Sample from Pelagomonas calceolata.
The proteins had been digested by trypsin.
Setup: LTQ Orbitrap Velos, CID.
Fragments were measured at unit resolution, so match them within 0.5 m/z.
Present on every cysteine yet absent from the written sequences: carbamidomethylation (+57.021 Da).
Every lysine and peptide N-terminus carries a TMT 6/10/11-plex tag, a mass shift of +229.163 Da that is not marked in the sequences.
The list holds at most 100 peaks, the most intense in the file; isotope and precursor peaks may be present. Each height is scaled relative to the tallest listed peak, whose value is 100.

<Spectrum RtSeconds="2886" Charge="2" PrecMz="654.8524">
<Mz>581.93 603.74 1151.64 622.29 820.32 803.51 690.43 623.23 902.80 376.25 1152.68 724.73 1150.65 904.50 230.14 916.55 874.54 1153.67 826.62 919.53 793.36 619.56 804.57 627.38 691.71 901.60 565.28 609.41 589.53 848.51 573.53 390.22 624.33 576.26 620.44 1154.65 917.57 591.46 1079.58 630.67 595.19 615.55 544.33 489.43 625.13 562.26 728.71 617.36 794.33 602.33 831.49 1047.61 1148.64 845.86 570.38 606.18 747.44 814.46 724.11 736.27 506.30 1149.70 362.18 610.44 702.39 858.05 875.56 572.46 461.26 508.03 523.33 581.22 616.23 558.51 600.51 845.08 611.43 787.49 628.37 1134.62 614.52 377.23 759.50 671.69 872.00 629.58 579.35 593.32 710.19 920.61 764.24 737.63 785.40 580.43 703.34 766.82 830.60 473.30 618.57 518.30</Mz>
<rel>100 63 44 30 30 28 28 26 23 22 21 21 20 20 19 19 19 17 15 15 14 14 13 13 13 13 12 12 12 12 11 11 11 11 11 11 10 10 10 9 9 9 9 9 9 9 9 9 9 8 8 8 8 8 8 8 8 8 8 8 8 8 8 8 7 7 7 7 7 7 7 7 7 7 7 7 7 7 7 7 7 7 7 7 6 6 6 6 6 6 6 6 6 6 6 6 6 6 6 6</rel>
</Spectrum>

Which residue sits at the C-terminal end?
Arginine, R.

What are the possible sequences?
CATQLIMSR
Chance of being right: 99%

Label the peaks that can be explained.
a1 (362.18); y3-NH3 (376.25); y3-NH3+i (377.23); b1 (390.22); b2 (461.26); y4 (506.30); b3-H2O (544.33); b3 (562.26); y5 (619.56); b4 (690.43); y6 (747.44); b5-H2O (785.40); b5 (803.51); b5+i (804.57); y7-H2O (830.60); y7-NH3 (831.49); y7 (848.51); y8-H2O (901.60); b6 (916.55); b6+i (917.57); y8 (919.53); y8+i (920.61); b7 (1047.61); b8 (1134.62)

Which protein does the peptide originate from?
Dynamin-type G domain-containing protein (PECAL_3P05840, A0A8J2SEQ3), residues 75 to 83.

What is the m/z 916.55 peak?
Assignment for m/z 916.55: b6, i.e. the first 6 residues (CATQLI), charge 1+.

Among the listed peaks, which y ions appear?
y4, y5, y6, y7 and y8.